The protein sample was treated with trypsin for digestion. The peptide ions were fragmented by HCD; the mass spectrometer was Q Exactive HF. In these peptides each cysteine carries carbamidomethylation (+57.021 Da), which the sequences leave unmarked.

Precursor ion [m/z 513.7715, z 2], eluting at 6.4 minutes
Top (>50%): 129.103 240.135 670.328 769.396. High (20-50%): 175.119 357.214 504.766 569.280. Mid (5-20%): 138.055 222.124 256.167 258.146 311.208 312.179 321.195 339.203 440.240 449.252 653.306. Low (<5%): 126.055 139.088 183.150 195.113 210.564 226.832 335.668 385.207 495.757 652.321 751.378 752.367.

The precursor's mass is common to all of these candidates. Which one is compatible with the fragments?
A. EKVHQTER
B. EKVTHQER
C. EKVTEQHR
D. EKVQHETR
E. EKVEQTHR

C fits best. Matched b and y ion counts: 8 for A, 9 for B, 11 for C, 9 for D and 9 for E.

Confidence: 99%
Peak identities: 670.328: y5, 769.396: y6, 240.135: b2-18, 504.766: precursor-18^2, 569.280: y4, 175.119: y1, 357.214: b3, 440.240: y3, 339.203: b3-18, 312.179: y2, 258.146: b2, 449.252: y7^2, 653.306: y5-17, 335.668: y5^2, 385.207: y6^2, 652.321: y5-18, 752.367: y6-17